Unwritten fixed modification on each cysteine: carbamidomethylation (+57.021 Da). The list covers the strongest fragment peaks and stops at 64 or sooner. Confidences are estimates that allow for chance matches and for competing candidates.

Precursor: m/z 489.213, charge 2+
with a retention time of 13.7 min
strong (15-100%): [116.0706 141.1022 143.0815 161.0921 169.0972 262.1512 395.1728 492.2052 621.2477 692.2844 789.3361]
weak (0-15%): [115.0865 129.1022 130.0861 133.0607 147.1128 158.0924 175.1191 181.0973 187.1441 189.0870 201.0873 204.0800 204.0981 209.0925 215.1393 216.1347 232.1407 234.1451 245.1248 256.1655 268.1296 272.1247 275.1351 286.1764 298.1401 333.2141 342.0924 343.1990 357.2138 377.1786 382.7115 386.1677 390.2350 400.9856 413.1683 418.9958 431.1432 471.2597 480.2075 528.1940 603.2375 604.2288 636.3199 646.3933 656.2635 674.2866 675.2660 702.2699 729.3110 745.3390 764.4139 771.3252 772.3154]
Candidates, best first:
#1 STPAEDDSR, near certain, 99%
Explained intensity: 77% | Protein match: LIM domain and actin-binding protein 1 (LIMA1, Q9UHB6) | Protein positions: 336-344 | Neutral mass: 976.411 Da
Fragment ions:
y1	175.12
y2	262.15
y3	377.18
y4	492.21
y5	621.25
y6	692.28
y7	789.34
y7^2	395.17
b2	189.09
y1-NH3	158.09
y2-NH3	245.12
y5-H2O	603.24
y7-H2O	771.33
y7-NH3	772.32
y7-H2O^2	386.17
b3-H2O	268.13
a2	161.09
precursor-H2O^2	480.21
internal-PA-CO	141.10
internal-PA	169.10
internal-AE	201.09
internal-PAE	298.14
internal-PAED	413.17
internal-AEDD	431.14
internal-PAEDD	528.19

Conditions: Material from Homo sapiens was analysed. Experimental condition: strain: HEK293T; material: cells; genotype: control vector; treatment: control (empty vector); extract: anti-Flag immunoprecipitation. Protein cleavage by trypsin. Instrument: Orbitrap Fusion Lumos; fragmentation: HCD.